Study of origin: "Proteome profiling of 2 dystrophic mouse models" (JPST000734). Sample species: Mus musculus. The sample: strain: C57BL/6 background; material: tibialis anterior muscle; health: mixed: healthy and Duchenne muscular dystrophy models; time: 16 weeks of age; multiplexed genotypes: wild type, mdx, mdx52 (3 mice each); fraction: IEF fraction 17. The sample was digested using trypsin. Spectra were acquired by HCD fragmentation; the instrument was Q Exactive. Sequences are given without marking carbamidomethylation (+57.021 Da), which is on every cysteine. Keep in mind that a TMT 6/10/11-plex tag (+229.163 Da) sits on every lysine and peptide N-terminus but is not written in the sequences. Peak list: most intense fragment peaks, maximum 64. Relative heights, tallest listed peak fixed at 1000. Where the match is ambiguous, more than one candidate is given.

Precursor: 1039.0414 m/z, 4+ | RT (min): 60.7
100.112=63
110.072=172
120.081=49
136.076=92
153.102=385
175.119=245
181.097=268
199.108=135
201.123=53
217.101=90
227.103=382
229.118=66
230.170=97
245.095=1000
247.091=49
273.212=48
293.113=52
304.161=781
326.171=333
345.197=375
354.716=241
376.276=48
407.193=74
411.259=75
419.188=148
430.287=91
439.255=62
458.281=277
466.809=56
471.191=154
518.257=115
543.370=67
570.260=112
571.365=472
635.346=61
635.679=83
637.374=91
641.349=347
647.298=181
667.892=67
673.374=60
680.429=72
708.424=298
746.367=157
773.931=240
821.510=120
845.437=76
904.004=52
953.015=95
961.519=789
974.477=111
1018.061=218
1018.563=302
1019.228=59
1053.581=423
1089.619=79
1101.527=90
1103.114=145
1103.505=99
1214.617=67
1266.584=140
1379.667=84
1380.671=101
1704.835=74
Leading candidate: DLLHIGTQARPDLFDLAVPM(+15.99)PEVLYEEVVEVDER - 99%
PTMs: oxidation on M20 | Elemental formula: C183[13C]4H295N44[15N]O59S | Monoisotopic mass: 4152.1292 Da | Error: +1.8 ppm | Matched intensity: 86% | Source protein: 5-oxoprolinase (Oplah, Q8K010) | Location: 106-139 | Observed mass: 4152.136 Da
Interpreted peaks: 245.095 (int PM(+15.99)), 961.519 (b15++), 304.161 (y2+), 571.365 (b3+), 1053.581 (b17++), 227.103 (int PE), 345.197 (b1+), 641.349 (b15+++), 326.171 (int PDL), 1018.563 (b16++ isotope), 708.424 (b4+), 458.281 (b2+), 175.119 (y1+), 354.716 (b4++), 773.931 (b12++), 1018.061 (b16++), 647.298 (y5+), 110.072 (imm. H), 746.367 (y6+), 471.191 (int PM(+15.99)PE), 419.188 (y3+), 1103.114 (b18++), 1266.584 (y10+), 199.108 (int PE-CO), 821.510 (b5+), 518.257 (y4+), 570.260 (int PM(+15.99)PEV), 974.477 (y8+), 1380.671 (y11+ isotope), 230.170 (whole tag), 953.015 (b15-NH3++), 136.076 (imm. Y), 430.287 (a2+), 217.101 (int PM(+15.99)-CO), 1379.667 (y11+), 1089.619 (b8-H2O+), 845.437 (y7+), 411.259 (b5++), 1704.835 (y14+), 680.429 (a4+), 543.370 (a3+), 667.892 (b10++), 229.118 (int DL), 439.255 (int PEVL), 201.123 (int DL-CO), 293.113 (int YE), 904.004 (b14++), 120.081 (imm. F)